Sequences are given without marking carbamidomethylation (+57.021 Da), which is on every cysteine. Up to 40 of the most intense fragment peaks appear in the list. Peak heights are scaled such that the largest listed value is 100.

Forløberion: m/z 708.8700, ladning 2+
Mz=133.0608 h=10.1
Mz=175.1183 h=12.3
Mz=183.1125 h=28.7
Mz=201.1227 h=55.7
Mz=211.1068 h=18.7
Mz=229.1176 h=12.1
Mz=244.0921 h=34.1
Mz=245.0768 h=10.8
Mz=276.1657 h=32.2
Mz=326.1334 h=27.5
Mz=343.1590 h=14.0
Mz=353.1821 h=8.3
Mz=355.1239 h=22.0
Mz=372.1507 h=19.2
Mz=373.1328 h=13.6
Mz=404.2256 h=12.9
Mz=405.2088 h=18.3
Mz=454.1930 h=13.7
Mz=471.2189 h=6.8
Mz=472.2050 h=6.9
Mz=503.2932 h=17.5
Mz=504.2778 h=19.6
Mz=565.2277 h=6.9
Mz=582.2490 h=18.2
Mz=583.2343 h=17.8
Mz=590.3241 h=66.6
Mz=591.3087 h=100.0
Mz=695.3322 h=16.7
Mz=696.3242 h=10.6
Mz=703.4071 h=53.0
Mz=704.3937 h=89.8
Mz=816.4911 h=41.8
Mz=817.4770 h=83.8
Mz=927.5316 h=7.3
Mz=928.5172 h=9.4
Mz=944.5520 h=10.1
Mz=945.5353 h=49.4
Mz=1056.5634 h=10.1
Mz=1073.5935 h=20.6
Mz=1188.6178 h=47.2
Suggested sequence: EVDQQLLSVQ[Deamidated]TR
Probability: 98%
Monoisotopic mass: 1415.7256 Da
Precursor mass error: -0.1 ppm
Intensity explained: 72%
Precursor neutral mass: 1415.725 Da
Peak annotations: y(1) 175.12, y(2) 276.17, y(3) 405.21, y(4) 504.28, y(5) 591.31, y(6) 704.39, y(7) 817.48, y(8) 945.54, y(9) 1073.59, y(10) 1188.62, b(2) 229.12, b(4) 472.21, y(8)-H2O 927.53, y(8)-NH3 928.52, y(9)-NH3 1056.56, b(2)-H2O 211.11, b(3)-H2O 326.13, b(4)-H2O 454.19, b(5)-H2O 582.25, b(5)-NH3 583.23, b(6)-H2O 695.33, b(6)-NH3 696.32, a(2) 201.12, internal DQ 244.09, internal VDQ 343.16, internal DQQ 372.15, internal VDQQ 471.22

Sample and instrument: The biological source of the sample is Homo sapiens. Proteins were cut into peptides with trypsin. Fragmentation by HCD.